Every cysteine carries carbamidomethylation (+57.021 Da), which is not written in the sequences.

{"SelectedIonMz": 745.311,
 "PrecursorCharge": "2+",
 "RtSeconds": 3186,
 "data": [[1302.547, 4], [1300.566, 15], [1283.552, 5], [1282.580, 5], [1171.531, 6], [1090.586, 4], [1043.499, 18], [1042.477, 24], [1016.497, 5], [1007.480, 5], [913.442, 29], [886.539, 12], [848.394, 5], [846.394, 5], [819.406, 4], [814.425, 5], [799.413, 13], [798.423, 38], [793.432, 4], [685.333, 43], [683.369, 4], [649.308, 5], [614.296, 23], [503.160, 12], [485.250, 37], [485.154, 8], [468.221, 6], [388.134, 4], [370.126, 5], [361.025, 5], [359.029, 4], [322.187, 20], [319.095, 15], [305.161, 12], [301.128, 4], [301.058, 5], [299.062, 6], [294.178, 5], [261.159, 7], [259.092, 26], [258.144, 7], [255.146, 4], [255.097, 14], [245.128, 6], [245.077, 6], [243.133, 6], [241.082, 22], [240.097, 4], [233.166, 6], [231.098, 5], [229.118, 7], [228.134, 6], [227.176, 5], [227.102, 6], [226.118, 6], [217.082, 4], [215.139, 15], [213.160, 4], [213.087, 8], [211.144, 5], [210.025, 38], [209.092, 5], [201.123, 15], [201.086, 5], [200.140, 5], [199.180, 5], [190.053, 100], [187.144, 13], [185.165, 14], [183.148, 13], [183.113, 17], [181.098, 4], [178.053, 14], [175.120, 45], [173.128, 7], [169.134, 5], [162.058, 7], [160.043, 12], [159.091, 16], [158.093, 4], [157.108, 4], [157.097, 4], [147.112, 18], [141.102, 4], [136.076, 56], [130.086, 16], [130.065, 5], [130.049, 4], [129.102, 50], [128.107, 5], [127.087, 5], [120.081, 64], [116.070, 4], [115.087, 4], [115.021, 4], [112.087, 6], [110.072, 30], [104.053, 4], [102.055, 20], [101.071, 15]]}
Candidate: (+42.01)-M(+15.99)EEEDLAEYFR 99%
PTMs: acetylation on the N-terminus and oxidation on M1
Chemical formula: C64H92N14O25S
Explained intensity: 56%
Bonds covered: 10 of 10
Protein match: Coiled-coil domain-containing protein 42 (CCDC42, Q96M95)
Residues: 6-16
Protein's organism: Homo sapiens
Neutral mass: 1488.607 Da
Stretches of unproven order: none
Interpreted peaks: 102.06 immonium E, 104.05 immonium M, 112.09 immonium R-NH3, 120.08 immonium F, 136.08 immonium Y, 157.11 y1-H2O, 158.09 y1-NH3, 162.06 a1, 175.12 y1, 190.05 b1, 201.09 internal-AE, 201.12 internal-DL-CO, 217.08 internal-ED-CO, 229.12 internal-DL, 231.10 internal-EE-CO, 241.08 internal-EE-H2O, 245.08 internal-ED, 255.10 b2-CH4SO, 259.09 internal-EE, 305.16 y2-NH3, 319.10 b2, 322.19 y2, 370.13 internal-EEE-H2O, 388.13 internal-EEE, 468.22 y3-NH3, 485.25 y3, 503.16 internal-EEED, 614.30 y4, 685.33 y5, 798.42 y6, 913.44 y7, 1042.48 y8, 1171.53 y9, 1282.58 y10-H2O, 1283.55 y10-NH3, 1300.57 y10

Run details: This sample is of Homo sapiens origin. Recorded for this sample: material: ejaculated spermatozoa. Fragmentation mode: HCD.